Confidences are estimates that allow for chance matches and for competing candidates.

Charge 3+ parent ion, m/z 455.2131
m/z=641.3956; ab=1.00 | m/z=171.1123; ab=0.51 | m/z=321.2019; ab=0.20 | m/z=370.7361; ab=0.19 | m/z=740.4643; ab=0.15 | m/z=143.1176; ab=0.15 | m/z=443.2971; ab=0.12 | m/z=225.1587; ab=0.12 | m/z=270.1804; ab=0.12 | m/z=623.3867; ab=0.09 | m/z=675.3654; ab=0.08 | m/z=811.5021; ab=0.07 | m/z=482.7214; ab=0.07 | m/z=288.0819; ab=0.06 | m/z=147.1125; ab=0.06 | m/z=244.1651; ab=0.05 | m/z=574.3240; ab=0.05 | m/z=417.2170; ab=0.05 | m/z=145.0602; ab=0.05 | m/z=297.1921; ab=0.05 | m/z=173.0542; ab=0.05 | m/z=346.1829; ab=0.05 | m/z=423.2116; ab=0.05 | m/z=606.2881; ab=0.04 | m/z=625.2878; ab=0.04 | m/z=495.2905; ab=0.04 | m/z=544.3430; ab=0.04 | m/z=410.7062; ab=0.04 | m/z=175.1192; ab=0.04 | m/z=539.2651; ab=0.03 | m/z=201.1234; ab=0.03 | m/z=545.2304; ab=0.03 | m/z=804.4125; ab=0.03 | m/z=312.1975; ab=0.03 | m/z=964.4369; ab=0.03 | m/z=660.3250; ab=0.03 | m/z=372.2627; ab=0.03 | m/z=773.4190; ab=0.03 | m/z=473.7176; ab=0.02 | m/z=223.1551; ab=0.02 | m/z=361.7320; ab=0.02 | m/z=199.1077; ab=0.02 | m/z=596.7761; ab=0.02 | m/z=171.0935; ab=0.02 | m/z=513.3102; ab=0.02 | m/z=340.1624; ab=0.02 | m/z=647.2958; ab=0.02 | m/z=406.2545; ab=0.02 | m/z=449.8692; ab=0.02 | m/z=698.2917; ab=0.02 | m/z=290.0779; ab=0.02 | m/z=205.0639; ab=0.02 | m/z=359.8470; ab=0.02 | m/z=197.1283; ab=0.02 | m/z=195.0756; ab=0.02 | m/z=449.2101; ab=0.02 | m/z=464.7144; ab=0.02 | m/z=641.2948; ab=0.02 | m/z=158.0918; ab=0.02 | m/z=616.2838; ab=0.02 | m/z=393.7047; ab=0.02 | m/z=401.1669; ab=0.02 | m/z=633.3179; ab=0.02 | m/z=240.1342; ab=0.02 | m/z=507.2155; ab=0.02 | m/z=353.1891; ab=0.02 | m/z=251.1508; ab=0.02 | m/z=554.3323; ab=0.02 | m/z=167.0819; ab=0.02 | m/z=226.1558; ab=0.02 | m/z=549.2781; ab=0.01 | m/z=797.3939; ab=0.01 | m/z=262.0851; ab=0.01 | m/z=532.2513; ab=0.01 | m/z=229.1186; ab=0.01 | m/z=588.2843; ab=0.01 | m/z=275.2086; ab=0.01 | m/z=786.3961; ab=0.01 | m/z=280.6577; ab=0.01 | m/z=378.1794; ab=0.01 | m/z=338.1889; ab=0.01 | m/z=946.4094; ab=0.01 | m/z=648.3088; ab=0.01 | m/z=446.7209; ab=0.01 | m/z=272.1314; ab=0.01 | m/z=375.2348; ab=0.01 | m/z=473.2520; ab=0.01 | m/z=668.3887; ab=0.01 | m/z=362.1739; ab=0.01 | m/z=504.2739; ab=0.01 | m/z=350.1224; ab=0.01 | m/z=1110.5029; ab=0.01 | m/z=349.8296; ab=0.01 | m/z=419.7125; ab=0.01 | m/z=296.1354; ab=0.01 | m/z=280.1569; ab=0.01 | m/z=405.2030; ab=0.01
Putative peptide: NGDIC[Carbamidomethyl]ETSDKPK
Assignment confidence: 0.90
Also possible: none found
Chemical formula: C54H90N16O23S | Cleavages seen: 10 of 11 | Precursor neutral mass: 1362.617 Da | Order taken from the database: S8-D9
Peak annotations: 147.1125 (y(1)) | 226.1558 (y(2)-18) | 244.1651 (y(2)) | 338.1889 (y(6)^2) | 359.8470 (y(9)^3) | 372.2627 (y(3)) | 393.7047 (y(7)-18^2) | 449.2101 (parent-18^3) | 473.7176 (y(8)-18^2) | 482.7214 (y(8)^2) | 539.2651 (y(9)^2) | 574.3240 (y(5)) | 596.7761 (y(10)^2) | 616.2838 (y(11)-18^2) | 625.2878 (y(11)^2) | 675.3654 (y(6)) | 786.3961 (y(7)-18) | 804.4125 (y(7)) | 964.4369 (y(8))
Probably co-isolated: VAVPTPAKK/2 at m/z 455.79, with 171.1123 (b(2)) | 270.1804 (b(3)) | 275.2086 (y(2)) | 443.2971 (y(4)) | 544.3430 (y(5)) | 641.3956 (y(6)) | 740.4643 (y(7)) | 811.5021 (y(8))

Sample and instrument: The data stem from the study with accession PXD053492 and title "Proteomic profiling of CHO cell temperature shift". The sample was taken from Cricetulus griseus. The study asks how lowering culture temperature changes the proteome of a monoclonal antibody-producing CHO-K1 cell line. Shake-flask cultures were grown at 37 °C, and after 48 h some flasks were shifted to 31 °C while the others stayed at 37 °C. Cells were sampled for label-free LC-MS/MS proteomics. The sample: strain: CHO-K1 (monoclonal antibody producing); material: cells; medium: SFM-II; treatment: temperature shift to 31 °C. Proteins were subjected to digestion with trypsin. Precursors were fragmented using HCD; instrument: Orbitrap Eclipse.